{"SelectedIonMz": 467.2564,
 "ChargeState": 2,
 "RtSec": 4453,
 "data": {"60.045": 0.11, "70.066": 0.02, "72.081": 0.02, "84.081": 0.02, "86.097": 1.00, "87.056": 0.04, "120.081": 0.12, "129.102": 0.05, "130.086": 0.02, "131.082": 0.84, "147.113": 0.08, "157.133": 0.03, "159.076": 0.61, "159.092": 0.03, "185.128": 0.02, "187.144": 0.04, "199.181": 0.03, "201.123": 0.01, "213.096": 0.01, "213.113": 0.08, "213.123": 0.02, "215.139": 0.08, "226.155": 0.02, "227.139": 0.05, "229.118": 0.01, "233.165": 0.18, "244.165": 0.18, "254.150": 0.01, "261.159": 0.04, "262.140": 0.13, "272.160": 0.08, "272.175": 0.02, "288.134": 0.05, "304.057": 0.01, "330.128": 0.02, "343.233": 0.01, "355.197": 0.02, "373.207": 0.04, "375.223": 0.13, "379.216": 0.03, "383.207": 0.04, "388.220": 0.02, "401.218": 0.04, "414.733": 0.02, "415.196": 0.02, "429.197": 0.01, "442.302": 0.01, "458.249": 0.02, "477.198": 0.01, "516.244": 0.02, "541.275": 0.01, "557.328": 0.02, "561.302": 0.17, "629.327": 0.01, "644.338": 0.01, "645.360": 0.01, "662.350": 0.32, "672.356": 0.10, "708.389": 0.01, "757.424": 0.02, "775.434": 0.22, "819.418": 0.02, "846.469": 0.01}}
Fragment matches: 147.113 (y1 +K), 262.140 (y2 +D), 375.223 (y3 +L), 561.302 (y4 +W), 662.350 (y5 +T), 775.434 (y6 +L), 388.220 (y6^2), 846.469 (y7 +A), 159.076 (b2 +SA), 272.160 (b3 +L), 373.207 (b4 +T), 129.102 (y1-H2O), 130.086 (y1-NH3), 644.338 (y5-H2O), 757.424 (y6-H2O), 379.216 (y6-H2O^2), 414.733 (y7-H2O^2), 254.150 (b3-H2O), 355.197 (b4-H2O), 541.275 (b5-H2O), 60.045 (a1), 131.082 (a2), 244.165 (a3), 458.249 (p-H2O^2), 157.133 (internal AL-CO), 185.128 (internal AL), 187.144 (internal LT-CO), 201.123 (internal LD-CO), 215.139 (internal LT), 229.118 (internal LD), 288.134 (internal TW), 383.207 (internal LTW-H2O), 401.218 (internal LTW), 415.196 (internal WLD), 516.244 (internal TWLD), 84.081 (Imm-K-NH3), 86.097 (Imm-L/I), 159.092 (Imm-W)
Proposed peptides:
#1 SALTWLDK	99%
Mods: none | Formula: C43H68N10O13 | Monoisotopic mass: 932.4967 Da | Share of listed intensity explained: 84% | Cleavages seen: 7 of 7 | Taxon: Cryptococcus neoformans | Observed mass: 932.498 Da
Likely interfering peptide: LFDDVVPK, charge 2, m/z 466.76; its peaks: 261.159 (b2), 343.233 (y3), 442.302 (y4), 557.328 (y5), 672.356 (y6), 819.418 (y7)

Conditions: The sample analysed here came from Cryptococcus neoformans VNI. Sample details: strain: clinical isolate 2807 (VNI); material: cytoplasmic protein extract of yeast cells; medium: minimal medium. enzyme=trypsin. Instrument | Q Exactive HF.